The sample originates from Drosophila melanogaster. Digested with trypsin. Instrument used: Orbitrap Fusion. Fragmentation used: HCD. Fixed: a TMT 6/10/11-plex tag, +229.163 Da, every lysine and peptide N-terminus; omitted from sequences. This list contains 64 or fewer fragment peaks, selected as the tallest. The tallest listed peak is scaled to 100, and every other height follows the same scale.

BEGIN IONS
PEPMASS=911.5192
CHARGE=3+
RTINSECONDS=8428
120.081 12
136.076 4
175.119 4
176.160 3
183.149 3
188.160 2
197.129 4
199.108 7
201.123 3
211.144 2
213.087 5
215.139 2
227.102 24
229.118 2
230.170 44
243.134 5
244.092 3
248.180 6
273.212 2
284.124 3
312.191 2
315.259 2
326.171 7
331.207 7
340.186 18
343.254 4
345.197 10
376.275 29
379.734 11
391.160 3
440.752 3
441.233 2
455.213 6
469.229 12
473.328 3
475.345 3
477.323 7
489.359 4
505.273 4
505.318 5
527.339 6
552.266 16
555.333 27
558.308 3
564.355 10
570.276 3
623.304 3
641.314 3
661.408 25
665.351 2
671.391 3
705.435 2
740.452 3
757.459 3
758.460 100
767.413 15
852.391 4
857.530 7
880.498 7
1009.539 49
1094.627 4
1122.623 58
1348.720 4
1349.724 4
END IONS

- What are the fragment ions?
  183.149 -> internal PI-CO, 197.129 -> internal VP, 199.108 -> internal PE-CO, 201.123 -> internal DL-CO, 211.144 -> internal PI, 213.087 -> internal PD, 215.139 -> internal LE-CO, 227.102 -> internal PE, 229.118 -> internal DL, 230.170 -> intact tag, 243.134 -> internal LE, 326.171 -> internal IPD, 331.207 -> y4++, 340.186 -> internal EIP, 345.197 -> b1, 376.275 -> y1, 379.734 -> y5++, 455.213 -> internal PDLE, 469.229 -> internal EIPE, 477.323 -> y2, 527.339 -> a3, 555.333 -> b3, 564.355 -> y3, 570.276 -> internal PELET, 641.314 -> internal PELETA, 661.408 -> y4, 665.351 -> internal PIPDLE, 740.452 -> y5-H2O, 758.460 -> y5, 767.413 -> b5, 857.530 -> y6, 880.498 -> b6, 1009.539 -> b7, 1094.627 -> a8, 1122.623 -> b8, 1348.720 -> b10, 1349.724 -> b10 isotope

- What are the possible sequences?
  DPIPDLEIPELETALVPPSTK (very strong, 99%)